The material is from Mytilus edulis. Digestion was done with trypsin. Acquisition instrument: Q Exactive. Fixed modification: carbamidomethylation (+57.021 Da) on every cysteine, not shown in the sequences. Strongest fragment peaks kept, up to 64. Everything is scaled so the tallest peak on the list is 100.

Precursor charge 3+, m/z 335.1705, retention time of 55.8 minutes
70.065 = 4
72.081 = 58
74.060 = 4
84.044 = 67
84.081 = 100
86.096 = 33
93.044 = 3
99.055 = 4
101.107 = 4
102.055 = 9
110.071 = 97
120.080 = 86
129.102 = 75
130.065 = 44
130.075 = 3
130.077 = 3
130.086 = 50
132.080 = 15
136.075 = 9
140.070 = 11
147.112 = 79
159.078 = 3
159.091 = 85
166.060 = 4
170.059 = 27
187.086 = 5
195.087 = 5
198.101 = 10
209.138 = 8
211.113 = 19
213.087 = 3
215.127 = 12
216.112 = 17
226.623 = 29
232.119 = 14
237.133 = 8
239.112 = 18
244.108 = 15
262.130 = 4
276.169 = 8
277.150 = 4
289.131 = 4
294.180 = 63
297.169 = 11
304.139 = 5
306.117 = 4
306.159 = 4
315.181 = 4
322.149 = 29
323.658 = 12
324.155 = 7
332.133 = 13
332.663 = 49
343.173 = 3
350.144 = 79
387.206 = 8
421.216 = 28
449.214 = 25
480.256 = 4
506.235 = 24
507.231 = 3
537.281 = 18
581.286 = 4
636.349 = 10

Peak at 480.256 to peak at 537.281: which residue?
Subtraction gives 57.025, which matches the residue mass of glycine (G) (57.021).

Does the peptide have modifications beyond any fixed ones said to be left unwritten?
None to report.

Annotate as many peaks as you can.
147.112 y1, 74.060 y1^2+, 294.180 y2, 480.256 y3, 537.281 y4, 636.349 y5, 387.206 y6^2+, 129.102 y1-18, 130.086 y1-17, 276.169 y2-18, 277.150 y2-17, 232.119 y3-17^2+, 213.087 b2-18, 350.144 b3-18, 449.214 b4-18, 506.235 b5-18, 102.055 a1, 209.138 int HV-28, 216.112 int GW-28, 237.133 int HV, 239.112 int TH, 244.108 int GW, 343.173 int VGW, 72.081 imm. V, 84.044 imm. E-18, 84.081 imm. K-17, 101.107 imm. K, 110.071 imm. H, 120.080 imm. F, 159.091 imm. W

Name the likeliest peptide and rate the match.
1. ETHVGWFK	near certain

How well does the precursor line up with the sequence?
Theoretical m/z = 335.1714, thus error = -2.6 ppm.

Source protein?
protein kinase C (MEDL_52738, A0A8S3U3G8), residues 184 to 191.